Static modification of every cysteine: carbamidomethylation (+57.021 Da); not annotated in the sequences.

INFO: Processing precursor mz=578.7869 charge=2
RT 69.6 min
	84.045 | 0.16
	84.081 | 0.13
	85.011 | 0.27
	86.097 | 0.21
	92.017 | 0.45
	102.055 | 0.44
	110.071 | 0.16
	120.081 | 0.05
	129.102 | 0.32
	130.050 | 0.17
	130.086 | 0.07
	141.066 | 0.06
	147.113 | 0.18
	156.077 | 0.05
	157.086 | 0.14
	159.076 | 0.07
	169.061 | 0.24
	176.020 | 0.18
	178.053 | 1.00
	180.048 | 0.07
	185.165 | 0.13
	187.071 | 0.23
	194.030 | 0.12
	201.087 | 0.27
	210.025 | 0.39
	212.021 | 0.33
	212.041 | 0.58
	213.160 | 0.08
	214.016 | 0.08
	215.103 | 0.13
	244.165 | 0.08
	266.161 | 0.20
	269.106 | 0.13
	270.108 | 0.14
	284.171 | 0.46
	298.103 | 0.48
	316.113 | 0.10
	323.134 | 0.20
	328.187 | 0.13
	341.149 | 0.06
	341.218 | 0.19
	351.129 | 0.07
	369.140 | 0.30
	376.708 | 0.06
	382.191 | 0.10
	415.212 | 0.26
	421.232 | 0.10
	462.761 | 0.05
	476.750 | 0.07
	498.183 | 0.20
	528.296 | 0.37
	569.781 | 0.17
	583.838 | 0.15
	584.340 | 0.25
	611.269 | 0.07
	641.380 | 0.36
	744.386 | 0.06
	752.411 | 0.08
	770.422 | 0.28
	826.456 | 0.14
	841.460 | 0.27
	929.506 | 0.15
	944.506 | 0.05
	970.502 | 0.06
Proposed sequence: EGEAEILMHK
Probability correct: 0.99
Competing matches: none in contention
Modifications: none
Formula: C49H81N13O17S
Theoretical neutral mass: 1155.5594 Da
Explained intensity: 52%
Measured neutral mass: 1155.559 Da
Residues whose order the peaks leave open: E1-G2
Peak assignments:
immonium E-H2O 84.045
immonium K-NH3 84.081
immonium L/I 86.097
a1 102.055
immonium H 110.071
y1-H2O 129.102
y1-NH3 130.086
y1 147.113
a2 159.076
b2-H2O 169.061
b2 187.071
int EA 201.087
y2-H2O 266.161
int MH 269.106
y2 284.171
b3-H2O 298.103
b3 316.113
b4-H2O 369.140
y6-H2O²⁺ 376.708
int LMH 382.191
y3 415.212
y7²⁺ 421.232
y8-H2O²⁺ 476.750
b5-H2O 498.183
y4 528.296
parent-H2O²⁺ 569.781
b6-H2O 611.269
y5 641.380
y6-H2O 752.411
y6 770.422
y7 841.460
y8 970.502

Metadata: Protease for the digest: trypsin. The mass spectrometer used for acquisition was Q Exactive.